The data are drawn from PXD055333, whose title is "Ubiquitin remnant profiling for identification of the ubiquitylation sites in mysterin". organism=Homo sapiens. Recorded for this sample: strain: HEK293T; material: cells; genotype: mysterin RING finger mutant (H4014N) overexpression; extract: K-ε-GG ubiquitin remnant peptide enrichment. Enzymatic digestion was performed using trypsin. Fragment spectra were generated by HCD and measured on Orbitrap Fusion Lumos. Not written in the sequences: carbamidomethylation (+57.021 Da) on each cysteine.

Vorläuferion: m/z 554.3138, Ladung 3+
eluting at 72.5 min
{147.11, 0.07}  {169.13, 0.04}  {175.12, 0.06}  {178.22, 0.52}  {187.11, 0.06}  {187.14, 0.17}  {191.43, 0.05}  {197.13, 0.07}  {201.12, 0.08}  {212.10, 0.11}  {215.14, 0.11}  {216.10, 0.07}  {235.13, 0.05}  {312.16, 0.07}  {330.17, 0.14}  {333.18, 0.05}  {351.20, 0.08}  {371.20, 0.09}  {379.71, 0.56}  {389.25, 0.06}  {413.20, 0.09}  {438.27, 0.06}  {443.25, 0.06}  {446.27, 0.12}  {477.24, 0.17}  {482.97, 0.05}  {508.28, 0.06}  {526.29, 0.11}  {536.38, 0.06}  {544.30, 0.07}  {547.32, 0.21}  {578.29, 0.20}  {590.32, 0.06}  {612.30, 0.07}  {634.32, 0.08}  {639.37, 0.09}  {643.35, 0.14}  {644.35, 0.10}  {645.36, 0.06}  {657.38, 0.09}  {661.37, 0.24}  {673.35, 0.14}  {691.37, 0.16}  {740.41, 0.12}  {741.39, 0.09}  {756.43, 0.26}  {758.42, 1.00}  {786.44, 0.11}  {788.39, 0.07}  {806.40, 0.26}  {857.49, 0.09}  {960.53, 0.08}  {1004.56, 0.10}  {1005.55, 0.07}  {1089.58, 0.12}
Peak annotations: y1 147.11, y2 389.25, y3 446.27, y4 547.32, y5 661.37, y6 758.42, y6++ 379.71, y7 857.49, y8 1004.56, b2 215.14, b4 443.25, b5 544.30, b6 657.38, y5-H2O 643.35, y6-H2O 740.41, y6-NH3 741.39, y6-NH3++ 371.20, b2-H2O 197.13, b5-H2O 526.29, b6-H2O 639.37, b7-H2O 786.44, a2 187.14, PN internal 212.10, NT internal 216.10, TLD-H2O internal 312.16, TLD internal 330.17
Putative peptide: LTLDTIFVPNTGK[+114.0429]K - confident
Mass error: -0.0 ppm | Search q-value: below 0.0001 | From protein: Non-selective voltage-gated ion channel VDAC3 (VDAC3, Q9Y277) | Order not shown by the fragments: L1-T2, L3-D4